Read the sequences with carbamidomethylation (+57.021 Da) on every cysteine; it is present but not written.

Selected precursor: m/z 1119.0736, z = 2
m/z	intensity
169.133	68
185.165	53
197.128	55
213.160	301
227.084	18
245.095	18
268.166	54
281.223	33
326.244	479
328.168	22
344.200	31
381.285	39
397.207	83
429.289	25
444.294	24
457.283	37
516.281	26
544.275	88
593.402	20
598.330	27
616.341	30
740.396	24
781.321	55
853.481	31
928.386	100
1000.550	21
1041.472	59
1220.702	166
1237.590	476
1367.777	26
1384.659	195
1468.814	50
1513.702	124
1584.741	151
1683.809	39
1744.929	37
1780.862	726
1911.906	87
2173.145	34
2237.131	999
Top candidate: VLLMPVAEFPVIFSEDESSK
Posterior probability: 99%
PTMs: none
Molecular formula: C103H161N21O32S
Theoretical neutral mass: 2236.1337 Da
Precursor mass error: -0.5 ppm
Share of listed intensity explained: 88%
Backbone bonds with an ion: 11 of 19
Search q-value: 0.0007
Fragment annotation: internal-PV-CO at 169.133, a2 at 185.165, internal-PV at 197.128, b2 at 213.160, internal-PVA at 268.166, b3 at 326.244, internal-MPV at 328.168, internal-PVAE at 397.207, a4 at 429.289, b4 at 457.283, internal-PVAEF at 544.275, y7 at 781.321, b8 at 853.481, y8 at 928.386, b9 at 1000.550, y9 at 1041.472, y11 at 1237.590, y12 at 1384.659, y13 at 1513.702, y14 at 1584.741, y15 at 1683.809, y16 at 1780.862, y17 at 1911.906, prec at 2237.131

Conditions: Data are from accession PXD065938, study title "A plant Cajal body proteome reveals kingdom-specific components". The sample was taken from Nicotiana benthamiana. Digestion of the proteins employed trypsin. Where isotope peaks gave a fragment's charge, it was converted to its singly charged m/z.